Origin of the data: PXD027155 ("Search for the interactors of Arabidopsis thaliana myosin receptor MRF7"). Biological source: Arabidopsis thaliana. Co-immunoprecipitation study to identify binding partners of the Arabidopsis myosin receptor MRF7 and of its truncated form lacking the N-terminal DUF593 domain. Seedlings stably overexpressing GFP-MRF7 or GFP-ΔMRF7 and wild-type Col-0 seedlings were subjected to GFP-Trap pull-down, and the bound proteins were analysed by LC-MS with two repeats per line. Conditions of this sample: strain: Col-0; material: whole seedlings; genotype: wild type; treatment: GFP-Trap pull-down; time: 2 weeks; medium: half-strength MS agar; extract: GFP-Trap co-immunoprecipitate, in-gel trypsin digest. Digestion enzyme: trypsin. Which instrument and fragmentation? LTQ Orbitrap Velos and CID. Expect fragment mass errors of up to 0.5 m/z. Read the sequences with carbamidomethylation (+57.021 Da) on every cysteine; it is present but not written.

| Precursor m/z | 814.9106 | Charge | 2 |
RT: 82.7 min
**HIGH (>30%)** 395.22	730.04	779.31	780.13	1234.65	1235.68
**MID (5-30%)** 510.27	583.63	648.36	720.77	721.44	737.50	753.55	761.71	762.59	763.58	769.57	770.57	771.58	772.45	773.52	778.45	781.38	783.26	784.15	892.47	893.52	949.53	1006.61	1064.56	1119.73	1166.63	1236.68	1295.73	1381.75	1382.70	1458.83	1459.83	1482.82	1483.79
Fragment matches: 395.22 is y3 | 510.27 is y4 | 737.50 is y7 | 893.52 is y8 | 1006.61 is y9 | 1166.63 is y10 | 1295.73 is y11 | 648.36 is y11 2+ | 1458.83 is y12 | 730.04 is y12 2+ | 779.31 is y13 2+ | 892.47 is b7 | 949.53 is b8 | 1119.73 is b10 | 1234.65 is b11 | 1381.75 is b12 | 1482.82 is b13 | 1235.68 is b11 M+1 | 1382.70 is b12 M+1 | 1459.83 is y12 M+1 | 1483.79 is b13 M+1
Candidates, best first:
1) AVYECLRGGLDFTK [99%]
Formula: C72H113N19O22S | Theoretical neutral mass: 1627.8028 Da | Protein match: Ribulose bisphosphate carboxylase large chain (rbcL, O03042) | Residues: 188-201 | Organism: Arabidopsis thaliana | Neutral mass: 1627.807 Da | Residues whose order the peaks leave open: G9-L10